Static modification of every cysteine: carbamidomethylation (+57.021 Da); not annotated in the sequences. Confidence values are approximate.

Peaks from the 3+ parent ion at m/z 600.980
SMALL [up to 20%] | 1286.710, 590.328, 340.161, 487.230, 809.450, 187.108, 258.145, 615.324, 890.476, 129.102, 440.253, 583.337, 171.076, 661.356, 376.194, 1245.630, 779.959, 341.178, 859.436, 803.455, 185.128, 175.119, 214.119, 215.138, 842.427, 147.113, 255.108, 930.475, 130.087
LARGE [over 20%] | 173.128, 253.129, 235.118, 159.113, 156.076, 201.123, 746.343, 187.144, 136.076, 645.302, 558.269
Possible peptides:
  SLTGVVNAQALTSAFSPH as its M+1 isotope, about even, 40%
  SLTGVVN(deam)AQALTSAFSPH, less likely, 35%
  SLTGVVNAQ(deam)ALTSAFSPH, less likely, 15%
Organism: Homo sapiens
Measured neutral mass: 1799.918 Da (M+1 peak)
Fragment annotation for the first candidate: [(156.076, "y1"), (173.128, "a2"), (185.128, "internal-AL"), (187.144, "internal-LT-CO"), (201.123, "b2"), (214.119, "internal-VN"), (215.138, "internal-LT"), (235.118, "y2-H2O"), (253.129, "y2"), (258.145, "internal-TGV"), (340.161, "y3"), (341.178, "b4-H2O"), (440.253, "b5-H2O"), (487.230, "y4"), (558.269, "y5"), (645.302, "y6"), (746.343, "y7"), (859.436, "y8"), (930.475, "y9")]

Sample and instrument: The biological material was derived from Homo sapiens. Experimental condition: material: cultured cells; fraction: HILIC fraction 9. Frag. method: HCD.